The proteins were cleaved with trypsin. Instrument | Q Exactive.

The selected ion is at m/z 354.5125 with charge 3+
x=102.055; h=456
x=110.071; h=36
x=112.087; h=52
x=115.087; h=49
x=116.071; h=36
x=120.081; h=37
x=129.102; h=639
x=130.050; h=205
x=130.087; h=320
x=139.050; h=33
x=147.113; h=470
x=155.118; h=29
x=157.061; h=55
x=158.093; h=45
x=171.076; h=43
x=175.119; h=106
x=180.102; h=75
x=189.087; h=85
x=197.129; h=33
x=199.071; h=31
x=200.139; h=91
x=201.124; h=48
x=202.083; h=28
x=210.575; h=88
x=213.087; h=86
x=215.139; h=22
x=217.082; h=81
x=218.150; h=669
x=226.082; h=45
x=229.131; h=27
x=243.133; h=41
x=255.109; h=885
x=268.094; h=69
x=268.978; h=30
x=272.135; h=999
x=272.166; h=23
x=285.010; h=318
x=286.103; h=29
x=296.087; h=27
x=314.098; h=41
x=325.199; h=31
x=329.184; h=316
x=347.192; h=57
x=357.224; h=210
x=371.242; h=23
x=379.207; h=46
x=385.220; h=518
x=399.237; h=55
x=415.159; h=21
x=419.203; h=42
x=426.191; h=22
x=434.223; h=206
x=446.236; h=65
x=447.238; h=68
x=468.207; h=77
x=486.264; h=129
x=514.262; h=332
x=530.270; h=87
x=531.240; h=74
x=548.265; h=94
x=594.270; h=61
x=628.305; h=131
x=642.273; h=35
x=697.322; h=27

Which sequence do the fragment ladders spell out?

The precursor, m/z 354.5125 with charge state 3+, has neutral mass 1060.516 Da.

Start at 19.018 (water plus a proton) and follow the y series from the C-terminus:
y1 147.113: +128.095 = K
y2 218.150: +71.037 = A
y3 347.192: +129.042 = E
y4 434.223: +87.031 = S
y5 548.265: +114.042 = N
Gap between the last y ion and the whole peptide (MH+): 513.26 = an open gap

The b ions, taken from the N-terminus, build up from a proton (1.007):
b2 272.135: +271.128 = a gap that could be D + R
b3 385.220: +113.085 = L/I
b4 514.262: +129.042 = E
b5 628.305: +114.043 = N

Together the steps give [gap 271.128]LENSEAK, with each open stretch written as its mass. L is written for L/I.

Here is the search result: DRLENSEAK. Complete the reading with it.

271.128 Da is DR, whose residues add up to 271.128.
Total: 1060.515 Da calculated, 1060.516 Da from the precursor.

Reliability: confident, 99%
Interpreted peaks: b2 = 272.135, b2-NH3 = 255.109, y2 = 218.150, y1-H2O = 129.102, b3 = 385.220, y1 = 147.113, imm E = 102.055, b4 = 514.262, y1-NH3 = 130.087, y3-H2O = 329.184, a3 = 357.224, y4 = 434.223, b5 = 628.305, a4 = 486.264, y5 = 548.265, y2-H2O = 200.139, internal SE-CO = 189.087, internal SE = 217.082, y5-NH3 = 531.240, y3 = 347.192, internal RLE = 399.237, imm R-NH3 = 112.087, y2-NH3 = 201.124, internal LE = 243.133, internal SE-H2O = 199.071, internal NS = 202.083, b6-H2O = 697.322, internal LE-CO = 215.139